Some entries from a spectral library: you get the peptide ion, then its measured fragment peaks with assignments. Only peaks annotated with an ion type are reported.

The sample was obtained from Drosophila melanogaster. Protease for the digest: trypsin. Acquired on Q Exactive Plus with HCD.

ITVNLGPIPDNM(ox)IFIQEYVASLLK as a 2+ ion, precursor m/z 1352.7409
215.14:6 <b2>
228.13:5 <int(NL)>
260.20:5 <y2>
268.17:5 <int(LGP)>
296.20:6 <b3-H2O>
315.17:8 <int(TVN)>
373.28:4 <y3>
400.26:4 <a4>
410.24:7 <b4-H2O>
428.25:24 <b4>
460.31:12 <y4>
513.34:8 <y5-H2O>
523.32:11 <b5-H2O>
524.30:5 <b5-NH3>
531.35:17 <y5>
541.33:15 <b5>
580.35:7 <b6-H2O>
581.33:6 <b6-NH3>
587.25:6 <int(PDNM(ox)I)>
598.36:9 <b6>
630.42:7 <y6>
677.40:4 <b7-H2O>
678.38:6 <b7-NH3>
695.41:6 <b7>
780.50:7 <a8>
790.48:7 <b8-H2O>
791.47:26 <b8-NH3>
793.48:9 <y7>
808.49:14 <b8>
916.99:7 <y16-CH4SO^2+>
922.53:9 <y8>
948.99:46 <y16^2+>
1050.58:20 <y9>
1054.06:11 <y18^2+>
1082.57:19 <y19^2+>
1139.11:8 <y20^2+>
1163.67:12 <y10>
1310.74:20 <y11>
1344.23:5 <precursor-NH3^2+>
1423.82:9 <y12>
1570.86:4 <y13>
1684.90:9 <y14>
1832.98:35 <y16-CH4SO>
1878.96:4 <y16-H2O>
1879.96:6 <y16-NH3>
1896.98:100 <y16>
2043.12:6 <y18-CH4SO>
2100.14:9 <y19-CH4SO>
2107.12:16 <y18>
2164.14:21 <y19>
Match probability: 99%

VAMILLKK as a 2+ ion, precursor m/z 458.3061
72.08:100 <imm V>
84.08:14 <imm K-NH3>
86.10:64 <imm L/I>
104.05:21 <imm M>
129.10:24 <y1-H2O>
130.09:7 <y1-NH3>
143.12:49 <a2>
147.11:16 <y1>
171.11:47 <b2>
217.14:8 <int(MI-CO)>
227.18:3 <int(IL)>
242.19:8 <int(LK)>
245.13:5 <int(MI)>
275.21:8 <y2>
302.15:11 <b3>
316.17:2 <int(AMI)>
358.22:8 <int(MIL)>
373.25:19 <y6^2+>
388.29:9 <y3>
408.77:15 <y7^2+>
415.24:4 <b4>
429.25:5 <int(AMIL)>
501.38:16 <y4>
614.46:21 <y5>
745.50:39 <y6>
816.54:27 <y7>
Match probability: 99%

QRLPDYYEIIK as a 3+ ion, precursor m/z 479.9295
101.07:4 <a1>
102.06:6 <imm E>
129.10:21 <y1-H2O>
130.09:16 <y1-NH3>
136.08:100 <imm Y>
147.11:24 <y1>
213.09:6 <int(PD)>
243.13:5 <int(EI)>
260.20:17 <y2>
268.14:9 <b2-NH3>
285.17:11 <b2>
293.11:11 <int(YE)>
296.66:13 <b5-H2O^2+>
305.67:5 <b5^2+>
333.20:5 <y5^2+>
370.25:4 <a3>
373.28:13 <y3>
381.22:18 <b3-NH3>
398.25:15 <b3>
406.20:10 <int(YEI)>
456.18:6 <int(YYE)>
473.93:9 <precursor-H2O^3+>
484.31:7 <y4-H2O>
502.32:25 <y4>
524.25:6 <b8-H2O^2+>
593.30:24 <b5-NH3>
610.33:41 <b5>
665.39:27 <y5>
756.37:7 <b6-NH3>
773.39:11 <b6>
828.45:13 <y6>
943.48:4 <y7>
1048.47:5 <b8-NH3>
Match probability: 99%

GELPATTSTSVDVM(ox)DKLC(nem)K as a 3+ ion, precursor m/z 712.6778
147.11:8 <y1>
159.08:21 <a2>
169.10:18 <int(PA)>
187.07:50 <b2>
243.13:4 <int(EL)>
270.15:10 <int(PAT)>
272.16:5 <a3>
300.16:11 <b3>
371.19:5 <int(PATT)>
375.17:10 <y2>
488.25:5 <y3>
489.24:7 <y7^2+>
612.96:66 <y16^3+>
616.35:7 <y4>
639.81:4 <y10^2+>
650.66:10 <y17^3+>
690.33:8 <y11^2+>
706.68:6 <precursor-H2O^3+>
731.38:4 <y5>
733.85:9 <y12^2+>
784.37:14 <y13^2+>
802.90:9 <y14-CH4SO^2+>
834.90:29 <y14^2+>
838.41:5 <y15-CH4SO^2+>
860.40:7 <y6-H2O>
870.41:21 <y15^2+>
878.41:9 <y6>
886.94:27 <y16-CH4SO^2+>
909.94:12 <y16-H2O^2+>
918.94:100 <y16^2+>
975.49:9 <y17^2+>
977.48:8 <y7>
1092.51:14 <y8>
1191.58:6 <y9>
1278.61:10 <y10>
1379.66:6 <y11>
1466.69:7 <y12>
1567.74:4 <y13>
Match probability: 99%

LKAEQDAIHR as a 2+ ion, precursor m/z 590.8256
84.08:24 <imm K-NH3>
86.10:22 <imm L/I>
101.11:4 <imm K>
110.07:8 <imm H>
175.12:19 <y1>
242.19:34 <b2>
312.18:13 <y2>
313.22:7 <b3>
442.27:5 <b4>
470.24:8 <y8^2+>
496.30:8 <y4>
525.28:4 <y9-H2O^2+>
534.28:53 <y9^2+>
581.82:9 <precursor-H2O^2+>
611.33:9 <y5>
685.35:5 <b6>
739.39:16 <y6>
868.43:20 <y7>
869.47:5 <b8>
939.46:100 <y8>
1006.54:4 <b9>
Match probability: 99%